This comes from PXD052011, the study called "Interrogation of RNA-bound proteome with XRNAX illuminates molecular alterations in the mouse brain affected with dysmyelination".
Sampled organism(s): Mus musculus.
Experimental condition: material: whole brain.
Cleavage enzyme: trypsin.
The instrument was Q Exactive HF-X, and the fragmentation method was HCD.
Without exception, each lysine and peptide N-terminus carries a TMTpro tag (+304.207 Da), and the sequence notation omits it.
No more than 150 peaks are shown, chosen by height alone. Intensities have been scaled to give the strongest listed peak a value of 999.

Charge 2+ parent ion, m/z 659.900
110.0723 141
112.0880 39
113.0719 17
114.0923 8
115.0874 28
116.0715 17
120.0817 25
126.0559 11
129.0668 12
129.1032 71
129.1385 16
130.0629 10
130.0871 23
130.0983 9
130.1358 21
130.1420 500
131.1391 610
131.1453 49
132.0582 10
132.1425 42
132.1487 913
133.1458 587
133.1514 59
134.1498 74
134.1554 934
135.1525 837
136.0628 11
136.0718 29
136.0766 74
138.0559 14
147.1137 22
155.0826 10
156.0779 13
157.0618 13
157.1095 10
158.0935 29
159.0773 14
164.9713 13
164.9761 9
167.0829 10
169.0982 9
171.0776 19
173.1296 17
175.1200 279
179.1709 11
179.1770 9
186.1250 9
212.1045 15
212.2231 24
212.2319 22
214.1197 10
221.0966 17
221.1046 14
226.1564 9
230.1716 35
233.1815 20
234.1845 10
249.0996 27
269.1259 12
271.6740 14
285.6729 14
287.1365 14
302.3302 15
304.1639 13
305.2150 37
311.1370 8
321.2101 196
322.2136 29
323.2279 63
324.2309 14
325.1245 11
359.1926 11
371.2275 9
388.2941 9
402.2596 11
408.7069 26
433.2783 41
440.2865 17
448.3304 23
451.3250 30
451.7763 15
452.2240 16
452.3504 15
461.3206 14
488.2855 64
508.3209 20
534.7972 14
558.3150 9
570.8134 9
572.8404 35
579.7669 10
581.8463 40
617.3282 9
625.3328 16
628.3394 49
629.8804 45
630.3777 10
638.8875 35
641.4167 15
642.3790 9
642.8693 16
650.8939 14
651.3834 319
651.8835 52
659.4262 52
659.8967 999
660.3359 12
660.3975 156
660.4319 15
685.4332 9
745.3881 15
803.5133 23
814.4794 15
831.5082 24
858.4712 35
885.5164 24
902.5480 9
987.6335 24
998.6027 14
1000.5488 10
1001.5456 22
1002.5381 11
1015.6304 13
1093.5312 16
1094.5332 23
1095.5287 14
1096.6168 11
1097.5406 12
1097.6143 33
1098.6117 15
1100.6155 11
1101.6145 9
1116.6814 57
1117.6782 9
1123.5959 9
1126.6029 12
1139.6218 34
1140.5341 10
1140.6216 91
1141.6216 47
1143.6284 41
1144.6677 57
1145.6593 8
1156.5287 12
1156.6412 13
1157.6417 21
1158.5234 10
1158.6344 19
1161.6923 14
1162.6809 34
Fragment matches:
175.1200 y(1) +R
304.1639 y(2) +E
488.2855 y(4) +AL
617.3282 y(5) +E
745.3881 y(6) +Q
858.4712 y(7) +L
461.3206 b(1) +R
831.5082 b(4) +LQE
902.5480 b(5) +A
451.7763 b(5)²⁺
1015.6304 b(6) +L
508.3209 b(6)²⁺
1144.6677 b(7) +E
572.8404 b(7)²⁺
157.1095 y(1)-H2O
158.0935 y(1)-NH3
287.1365 y(2)-NH3
685.4332 b(3)-NH3
814.4794 b(4)-NH3
885.5164 b(5)-NH3
998.6027 b(6)-NH3
803.5133 a(4)
987.6335 a(6)
1116.6814 a(7)
650.8939 p-H2O²⁺
651.3834 p-NH3²⁺
659.8967 p²⁺
112.0880 immonium R-NH3
305.2150 whole tag
129.1385 reporter ion
130.1358 reporter ion
130.1420 reporter ion
131.1391 reporter ion
131.1453 reporter ion
132.1425 reporter ion
132.1487 reporter ion
133.1458 reporter ion
133.1514 reporter ion
134.1498 reporter ion
134.1554 reporter ion
135.1525 reporter ion
651.8835 p-NH3²⁺ 13C
660.3975 p²⁺ 13C
1117.6782 a(7) 13C
ID: RLQEALER
P(correct): 0.99
PTMs: only the fixed ones
Monoisotopic mass: 1317.7689 Da
Backbone bonds with an ion: 7 of 7
Protein match: Caldesmon 1 (Cald1, E9QA15)
Location: 110-117
Observed mass: 1317.785 Da
Residues the ladder does not order: none